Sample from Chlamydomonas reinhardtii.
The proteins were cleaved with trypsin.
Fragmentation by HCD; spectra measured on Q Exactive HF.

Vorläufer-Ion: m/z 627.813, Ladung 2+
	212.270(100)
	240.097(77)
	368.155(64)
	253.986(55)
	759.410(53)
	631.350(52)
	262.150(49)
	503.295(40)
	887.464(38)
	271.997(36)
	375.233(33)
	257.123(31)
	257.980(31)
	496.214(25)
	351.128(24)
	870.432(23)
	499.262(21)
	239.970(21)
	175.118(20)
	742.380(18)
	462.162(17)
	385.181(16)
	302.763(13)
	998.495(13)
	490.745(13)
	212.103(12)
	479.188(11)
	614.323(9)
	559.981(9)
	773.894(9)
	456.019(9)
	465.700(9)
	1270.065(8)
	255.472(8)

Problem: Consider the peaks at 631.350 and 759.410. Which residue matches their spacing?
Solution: It works out to 128.060, which fits glutamine (Q) (residue mass 128.059).

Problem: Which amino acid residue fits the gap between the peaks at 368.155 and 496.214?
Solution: gap=128.059; residue=glutamine (Q); residue mass=128.059

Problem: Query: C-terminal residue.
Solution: R, that is, arginine.

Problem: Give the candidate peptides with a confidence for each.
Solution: [Gln->pyro-Glu]-QQQQQQQLSR - 0.99

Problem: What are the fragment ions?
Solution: y1 175.12, a2 212.10, b2 240.10, int. QQ 257.12, y2 262.15, b3-NH3 351.13, b3 368.16, y3 375.23, int. QQQ 385.18, b4-NH3 479.19, b4 496.21, y8-H2O²⁺ 499.26, y4 503.30, y5-NH3 614.32, y5 631.35, y6-NH3 742.38, y6 759.41, y7-NH3 870.43, y7 887.46, y8-NH3 998.50

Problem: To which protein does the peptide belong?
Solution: Uncharacterized protein (CHLRE_16g661950v5, A0A2K3CTL6), residues 4149 to 4158 (other genes whose proteins hold it: 1).